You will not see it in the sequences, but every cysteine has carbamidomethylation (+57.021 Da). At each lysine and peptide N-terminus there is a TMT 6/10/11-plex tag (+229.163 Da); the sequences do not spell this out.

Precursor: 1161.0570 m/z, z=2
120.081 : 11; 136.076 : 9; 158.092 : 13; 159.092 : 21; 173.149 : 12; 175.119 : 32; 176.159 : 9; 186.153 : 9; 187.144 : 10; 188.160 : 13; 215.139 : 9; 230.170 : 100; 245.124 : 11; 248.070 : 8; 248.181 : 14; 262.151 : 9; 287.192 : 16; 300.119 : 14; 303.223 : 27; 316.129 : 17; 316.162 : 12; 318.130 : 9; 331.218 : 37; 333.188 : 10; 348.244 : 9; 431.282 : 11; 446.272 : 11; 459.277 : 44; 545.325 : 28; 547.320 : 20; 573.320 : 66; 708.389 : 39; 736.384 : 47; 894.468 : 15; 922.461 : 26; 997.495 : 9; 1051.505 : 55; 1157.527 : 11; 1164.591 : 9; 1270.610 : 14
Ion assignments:
mz,ion
175.119,y1 +R
262.151,y2 +S
333.188,y3 +A
446.272,y4 +L
547.320,y5 +T
997.495,y9
1157.527,y10 +C
1270.610,y11 +I
331.218,b1 +T
459.277,b2 +Q
573.320,b3 +N
736.384,b4 +Y
922.461,b5 +W
1051.505,b6 +E
1164.591,b7 +I
158.092,y1-NH3
245.124,y2-NH3
316.162,y3-NH3
303.223,a1
431.282,a2
545.325,a3
708.389,a4
894.468,a5
187.144,int TL-CO
215.139,int TL
248.070,int CS
300.119,int SET-H2O
316.129,int WE
318.130,int SET
120.081,imm F
136.076,imm Y
159.092,imm W
230.170,whole tag
ID: TQNYWEICSFSETLASR (confident, 99%)
Molecular formula: C99[13C]4H154N25[15N]O33S
Calculated monoisotopic mass: 2320.0997 Da
Intensity explained: 90%
Cleavages seen: 13 of 16
Protein: Inactive phospholipase C-like protein 1 (Plcl1, Q62688)
Residues: 607-623
Species: Rattus norvegicus
Precursor neutral mass: 2320.099 Da
Order not shown by the fragments: S9-E12

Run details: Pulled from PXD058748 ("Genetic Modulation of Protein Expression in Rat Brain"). Sampled organism(s): Rattus norvegicus. The sample: material: whole brain. Proteins were proteolysed with trypsin. Mass spectrometer: Orbitrap Fusion. Fragmentation method: HCD.